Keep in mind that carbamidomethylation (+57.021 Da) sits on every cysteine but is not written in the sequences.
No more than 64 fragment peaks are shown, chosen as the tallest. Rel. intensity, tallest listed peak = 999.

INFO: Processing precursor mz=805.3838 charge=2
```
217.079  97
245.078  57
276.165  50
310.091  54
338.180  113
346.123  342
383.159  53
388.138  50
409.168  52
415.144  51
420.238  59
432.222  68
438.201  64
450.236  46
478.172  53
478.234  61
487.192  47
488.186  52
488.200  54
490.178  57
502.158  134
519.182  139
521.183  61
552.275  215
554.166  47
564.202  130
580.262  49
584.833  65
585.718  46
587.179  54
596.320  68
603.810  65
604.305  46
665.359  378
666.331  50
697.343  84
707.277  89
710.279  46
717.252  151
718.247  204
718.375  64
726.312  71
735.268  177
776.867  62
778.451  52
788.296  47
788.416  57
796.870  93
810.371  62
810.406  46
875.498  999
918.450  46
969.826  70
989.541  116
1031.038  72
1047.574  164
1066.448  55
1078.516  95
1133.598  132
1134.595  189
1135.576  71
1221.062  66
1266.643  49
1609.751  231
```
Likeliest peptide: TDEMSGNPIIDVYR [secure, 99%]
Modified residues: none; Theoretical neutral mass: 1608.7454 Da; Precursor error: +4.8 ppm; Share of listed intensity explained: 53%; Bond coverage: 10 of 13; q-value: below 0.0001; Protein: SusC-like TonB-dependent receptor (Fjoh_2020, A5FIC3); Residues: 362-375; Taxon: Flavobacterium johnsoniae; Observed mass: 1608.753 Da
Peak labels: 338.180 is y2+ | 552.275 is y4+ | 665.359 is y5+ | 778.451 is y6+ | 875.498 is y7+ | 989.541 is y8+ | 1133.598 is y10+ | 697.343 is y12++ | 217.079 is b2+ | 346.123 is b3+ | 564.202 is b5+ | 735.268 is b7+ | 717.252 is b7-H2O+ | 718.247 is b7-NH3+ | 796.870 is parent-NH3++ | 1609.751 is parent+ | 245.078 is int. DE

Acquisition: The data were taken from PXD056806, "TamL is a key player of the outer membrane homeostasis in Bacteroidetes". The sample material stems from Flavobacterium johnsoniae. Conditions of this sample: medium: CYE medium. Protease used: trypsin. Mass spectrometer used: timsTOF Pro.